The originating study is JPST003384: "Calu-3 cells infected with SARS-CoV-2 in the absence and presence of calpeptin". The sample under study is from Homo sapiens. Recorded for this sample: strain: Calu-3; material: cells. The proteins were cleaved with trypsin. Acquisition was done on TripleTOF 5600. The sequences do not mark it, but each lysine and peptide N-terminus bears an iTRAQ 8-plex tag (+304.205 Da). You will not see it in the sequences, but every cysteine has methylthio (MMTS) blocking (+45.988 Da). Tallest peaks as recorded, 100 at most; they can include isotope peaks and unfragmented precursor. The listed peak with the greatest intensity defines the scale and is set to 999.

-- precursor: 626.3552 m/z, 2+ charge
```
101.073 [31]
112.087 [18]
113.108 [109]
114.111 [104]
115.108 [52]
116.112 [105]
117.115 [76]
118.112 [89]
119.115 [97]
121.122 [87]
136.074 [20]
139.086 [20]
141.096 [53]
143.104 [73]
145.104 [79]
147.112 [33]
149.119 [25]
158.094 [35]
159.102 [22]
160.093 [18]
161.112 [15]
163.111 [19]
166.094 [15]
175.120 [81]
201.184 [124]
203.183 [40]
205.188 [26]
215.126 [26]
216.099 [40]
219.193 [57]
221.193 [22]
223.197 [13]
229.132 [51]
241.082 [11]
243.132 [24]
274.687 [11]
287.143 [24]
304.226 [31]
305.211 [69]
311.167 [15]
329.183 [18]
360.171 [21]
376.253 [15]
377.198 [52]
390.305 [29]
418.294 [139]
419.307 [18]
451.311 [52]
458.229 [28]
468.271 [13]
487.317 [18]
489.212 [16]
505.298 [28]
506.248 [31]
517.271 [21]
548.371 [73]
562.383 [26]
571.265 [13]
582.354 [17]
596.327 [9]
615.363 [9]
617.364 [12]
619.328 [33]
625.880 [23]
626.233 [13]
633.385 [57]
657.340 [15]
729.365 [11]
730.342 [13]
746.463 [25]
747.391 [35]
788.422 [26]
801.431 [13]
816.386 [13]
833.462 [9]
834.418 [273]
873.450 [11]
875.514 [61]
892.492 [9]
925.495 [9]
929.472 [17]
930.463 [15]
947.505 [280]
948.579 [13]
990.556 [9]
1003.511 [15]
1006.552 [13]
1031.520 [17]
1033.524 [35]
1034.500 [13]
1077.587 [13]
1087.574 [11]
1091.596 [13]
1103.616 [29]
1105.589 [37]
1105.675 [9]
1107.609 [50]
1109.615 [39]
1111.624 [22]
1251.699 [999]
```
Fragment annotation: 101.073 (immonium Q), 112.087 (immonium R-NH3), 113.108 (reporter ion), 114.111 (reporter ion), 115.108 (reporter ion), 116.112 (reporter ion), 117.115 (reporter ion), 118.112 (reporter ion), 119.115 (reporter ion), 121.122 (reporter ion), 158.094 (y1-NH3), 175.120 (y1), 229.132 (y2-NH3), 305.211 (cleaved tag), 329.183 (int SQL), 360.171 (y3-NH3), 377.198 (y3), 390.305 (a1), 418.294 (b1), 458.229 (int SQLE), 487.317 (b2-H2O), 489.212 (y4-NH3), 506.248 (y4), 619.328 (y5), 633.385 (b3), 729.365 (y6-H2O), 730.342 (y6-NH3), 746.463 (b4), 747.391 (y6), 834.418 (y7), 875.514 (b5), 1006.552 (b6), 1077.587 (b7), 1251.699 (precursor)
Potential peptides:
  ISQLEMAR, probability 0.99
Mods: only the fixed ones
Mass error: -0.1 ppm
Bonds covered: 7 of 7
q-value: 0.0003
Taxon: Homo sapiens